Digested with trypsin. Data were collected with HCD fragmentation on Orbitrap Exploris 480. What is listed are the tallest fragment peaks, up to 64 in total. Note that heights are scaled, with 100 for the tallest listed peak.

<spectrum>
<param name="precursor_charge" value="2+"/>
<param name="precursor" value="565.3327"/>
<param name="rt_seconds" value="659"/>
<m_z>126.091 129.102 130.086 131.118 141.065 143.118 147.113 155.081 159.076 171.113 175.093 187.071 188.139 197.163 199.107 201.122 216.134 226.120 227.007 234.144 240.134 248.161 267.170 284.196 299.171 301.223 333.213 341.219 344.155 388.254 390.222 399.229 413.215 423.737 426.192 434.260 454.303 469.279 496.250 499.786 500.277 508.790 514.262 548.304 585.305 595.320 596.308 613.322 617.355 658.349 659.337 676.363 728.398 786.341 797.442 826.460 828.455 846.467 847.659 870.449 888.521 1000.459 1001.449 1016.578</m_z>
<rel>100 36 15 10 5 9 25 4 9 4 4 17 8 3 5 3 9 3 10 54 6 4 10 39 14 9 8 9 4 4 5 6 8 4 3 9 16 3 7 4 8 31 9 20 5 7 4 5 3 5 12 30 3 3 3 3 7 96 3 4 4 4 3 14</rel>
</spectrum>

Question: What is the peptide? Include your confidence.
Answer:
#1 LLQVQSQVSK [very high]

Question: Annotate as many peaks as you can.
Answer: 147.113 = y1, 234.144 = y2, 333.213 = y3, 548.304 = y5, 676.363 = y6, 1016.578 = y9, 508.790 = y9++, 454.303 = b4, 129.102 = y1-H2O, 130.086 = y1-NH3, 216.134 = y2-H2O, 658.349 = y6-H2O, 659.337 = y6-NH3, 499.786 = y9-H2O++, 500.277 = y9-NH3++, 341.219 = internal LQV, 344.155 = internal QSQ, 469.279 = internal LQVQ

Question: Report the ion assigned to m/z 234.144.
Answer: m/z 234.144 is labelled y2, which refers to the last 2 residues (SK), charge 1+.